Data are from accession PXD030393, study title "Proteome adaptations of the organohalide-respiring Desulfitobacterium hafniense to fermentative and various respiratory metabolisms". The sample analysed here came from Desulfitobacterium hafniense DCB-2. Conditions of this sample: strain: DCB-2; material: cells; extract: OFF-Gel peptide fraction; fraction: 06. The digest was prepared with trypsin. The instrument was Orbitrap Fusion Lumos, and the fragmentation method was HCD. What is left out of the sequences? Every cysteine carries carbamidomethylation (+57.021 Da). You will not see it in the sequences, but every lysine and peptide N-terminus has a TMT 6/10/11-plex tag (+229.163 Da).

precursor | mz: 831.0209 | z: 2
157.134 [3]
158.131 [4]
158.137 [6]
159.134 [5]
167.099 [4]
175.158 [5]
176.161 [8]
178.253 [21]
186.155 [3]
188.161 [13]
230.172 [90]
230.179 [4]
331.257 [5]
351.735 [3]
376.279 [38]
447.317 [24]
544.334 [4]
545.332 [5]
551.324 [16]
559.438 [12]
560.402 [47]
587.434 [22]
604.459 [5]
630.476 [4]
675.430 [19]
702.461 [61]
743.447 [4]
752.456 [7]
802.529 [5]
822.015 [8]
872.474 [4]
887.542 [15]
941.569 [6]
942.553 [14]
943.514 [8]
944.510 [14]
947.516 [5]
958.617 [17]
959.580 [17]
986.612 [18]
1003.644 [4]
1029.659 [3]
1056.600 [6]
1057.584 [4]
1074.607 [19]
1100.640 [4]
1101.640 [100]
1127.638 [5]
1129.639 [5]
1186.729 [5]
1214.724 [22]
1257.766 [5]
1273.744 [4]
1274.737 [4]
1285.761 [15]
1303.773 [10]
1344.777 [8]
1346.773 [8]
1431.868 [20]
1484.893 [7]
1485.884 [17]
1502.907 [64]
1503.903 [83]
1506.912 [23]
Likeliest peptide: KDQGVDLAK (confidence 99%)
Mods: only the fixed ones; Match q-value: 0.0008; Protein: Chaperone protein DnaK (dnaK, B8FUN4); Protein positions: 217-225; Protein's organism: Desulfitobacterium hafniense; Order taken from the database: Q3-G4
Peak annotations: 1101.640 [b6], 230.172 [whole tag], 702.461 [b2], 560.402 [y3], 376.279 [y1], 447.317 [y2], 587.434 [b1], 1214.724 [b7], 675.430 [y4], 1074.607 [y8], 986.612 [b5], 958.617 [a5], 959.580 [y7], 551.324 [b6(2+)], 1285.761 [b8], 887.542 [b4], 942.553 [y7-17], 559.438 [a1], 822.015 [precursor-18(2+)], 1056.600 [y8-18], 941.569 [y7-18], 802.529 [a3], 1257.766 [a8], 1186.729 [a7], 1057.584 [y8-17]